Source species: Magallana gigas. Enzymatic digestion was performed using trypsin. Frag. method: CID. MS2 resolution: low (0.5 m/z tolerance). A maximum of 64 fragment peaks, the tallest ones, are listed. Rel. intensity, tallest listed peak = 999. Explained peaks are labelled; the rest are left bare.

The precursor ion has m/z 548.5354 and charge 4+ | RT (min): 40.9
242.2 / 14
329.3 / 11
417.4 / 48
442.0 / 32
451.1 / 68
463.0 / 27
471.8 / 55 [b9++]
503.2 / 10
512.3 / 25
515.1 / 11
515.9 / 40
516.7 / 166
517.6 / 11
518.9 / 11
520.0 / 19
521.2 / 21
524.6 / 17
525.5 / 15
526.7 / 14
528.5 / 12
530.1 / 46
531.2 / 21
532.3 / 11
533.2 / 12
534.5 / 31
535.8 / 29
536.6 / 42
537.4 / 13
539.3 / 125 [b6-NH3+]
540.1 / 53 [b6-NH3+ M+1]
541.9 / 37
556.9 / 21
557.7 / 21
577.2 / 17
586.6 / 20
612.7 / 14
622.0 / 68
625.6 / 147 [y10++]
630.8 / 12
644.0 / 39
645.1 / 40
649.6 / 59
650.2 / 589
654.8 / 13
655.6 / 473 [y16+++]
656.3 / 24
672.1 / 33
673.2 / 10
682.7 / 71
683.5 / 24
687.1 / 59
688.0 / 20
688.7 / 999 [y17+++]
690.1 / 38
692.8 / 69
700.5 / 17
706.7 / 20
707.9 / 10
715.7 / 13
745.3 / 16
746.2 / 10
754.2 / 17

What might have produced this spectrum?
GAVTKVEQEPSEIDLYREK
Estimated probability: 0.95

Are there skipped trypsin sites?
n = 2; after K5 and R17.

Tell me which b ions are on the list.
b9.